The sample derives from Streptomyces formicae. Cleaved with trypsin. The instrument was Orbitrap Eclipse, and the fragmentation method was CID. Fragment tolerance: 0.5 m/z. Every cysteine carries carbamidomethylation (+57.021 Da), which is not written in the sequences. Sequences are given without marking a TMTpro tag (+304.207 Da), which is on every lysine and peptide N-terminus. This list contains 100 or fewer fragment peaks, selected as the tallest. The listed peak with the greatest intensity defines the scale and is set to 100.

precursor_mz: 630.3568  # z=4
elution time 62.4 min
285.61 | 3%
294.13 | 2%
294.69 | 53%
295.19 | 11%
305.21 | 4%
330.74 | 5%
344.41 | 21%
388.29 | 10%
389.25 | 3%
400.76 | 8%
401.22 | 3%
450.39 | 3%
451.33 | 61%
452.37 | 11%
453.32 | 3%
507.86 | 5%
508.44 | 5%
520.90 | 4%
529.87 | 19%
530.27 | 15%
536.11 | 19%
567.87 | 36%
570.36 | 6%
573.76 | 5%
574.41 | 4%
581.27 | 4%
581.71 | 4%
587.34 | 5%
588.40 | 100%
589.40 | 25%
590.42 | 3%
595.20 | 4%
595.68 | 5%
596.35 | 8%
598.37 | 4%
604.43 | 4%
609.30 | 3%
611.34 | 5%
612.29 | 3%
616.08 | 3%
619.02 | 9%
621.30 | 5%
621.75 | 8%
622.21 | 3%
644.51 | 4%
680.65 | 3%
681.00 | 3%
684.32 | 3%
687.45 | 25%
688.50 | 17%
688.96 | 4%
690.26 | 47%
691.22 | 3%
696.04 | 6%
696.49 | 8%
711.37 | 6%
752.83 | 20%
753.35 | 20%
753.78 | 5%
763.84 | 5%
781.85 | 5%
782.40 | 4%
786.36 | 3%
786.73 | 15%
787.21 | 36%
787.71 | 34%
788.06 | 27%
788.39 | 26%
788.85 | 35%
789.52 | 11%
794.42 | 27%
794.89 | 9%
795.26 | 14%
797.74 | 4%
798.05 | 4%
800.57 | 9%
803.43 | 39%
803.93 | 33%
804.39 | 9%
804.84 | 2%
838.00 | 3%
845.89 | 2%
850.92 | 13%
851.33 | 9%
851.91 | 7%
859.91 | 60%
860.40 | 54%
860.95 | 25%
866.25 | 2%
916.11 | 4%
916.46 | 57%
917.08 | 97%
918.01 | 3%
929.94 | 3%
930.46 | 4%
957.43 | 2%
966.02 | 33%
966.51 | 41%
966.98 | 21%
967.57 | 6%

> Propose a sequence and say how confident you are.
#1 AQRPSVCNSAETLLVHK (high, 99%)

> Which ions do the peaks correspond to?
| m/z | ion |
|---|---|
| 294.69 | y(2)^2 |
| 344.41 | y(3)^2 |
| 451.33 | y(1) |
| 452.37 | y(1)+i |
| 588.40 | y(2) |
| 589.40 | y(2)+i |
| 687.45 | y(3) |
| 690.26 | b(16)^3 |
| 752.83 | b(11)^2 |
| 788.85 | y(11)^2 |
| 794.42 | b(12)-H2O^2 |
| 800.57 | y(4) |
| 803.43 | b(12)^2 |
| 850.92 | b(13)-H2O^2 |
| 859.91 | b(13)^2 |
| 916.46 | b(14)^2 |
| 966.51 | b(15)^2 |